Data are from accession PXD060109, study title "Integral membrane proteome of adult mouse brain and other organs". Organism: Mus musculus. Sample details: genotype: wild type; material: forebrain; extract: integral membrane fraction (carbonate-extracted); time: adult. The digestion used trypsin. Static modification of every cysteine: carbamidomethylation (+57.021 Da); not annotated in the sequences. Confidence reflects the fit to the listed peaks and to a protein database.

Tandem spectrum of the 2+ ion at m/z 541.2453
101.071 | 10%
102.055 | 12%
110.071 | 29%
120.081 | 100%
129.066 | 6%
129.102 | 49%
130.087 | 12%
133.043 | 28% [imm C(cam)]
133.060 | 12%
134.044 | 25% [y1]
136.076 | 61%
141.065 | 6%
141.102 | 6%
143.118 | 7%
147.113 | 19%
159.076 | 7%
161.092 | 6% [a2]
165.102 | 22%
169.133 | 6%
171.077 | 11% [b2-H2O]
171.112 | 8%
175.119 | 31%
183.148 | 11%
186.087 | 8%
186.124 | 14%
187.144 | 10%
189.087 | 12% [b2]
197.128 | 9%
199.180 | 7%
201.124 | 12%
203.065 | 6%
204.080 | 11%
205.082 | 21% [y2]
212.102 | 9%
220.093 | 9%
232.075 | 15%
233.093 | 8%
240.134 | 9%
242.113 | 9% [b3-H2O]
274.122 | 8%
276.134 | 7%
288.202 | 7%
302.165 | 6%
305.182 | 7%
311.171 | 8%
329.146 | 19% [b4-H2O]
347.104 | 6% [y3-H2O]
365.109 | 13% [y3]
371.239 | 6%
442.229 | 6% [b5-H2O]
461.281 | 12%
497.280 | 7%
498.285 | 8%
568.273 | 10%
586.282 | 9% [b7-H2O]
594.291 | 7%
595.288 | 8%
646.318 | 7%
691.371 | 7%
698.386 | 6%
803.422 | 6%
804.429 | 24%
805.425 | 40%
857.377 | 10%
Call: TSASIGSLCAD
Conf.: more likely than not, 80%
Other candidates: none in contention
Neutral mass: 1080.476 Da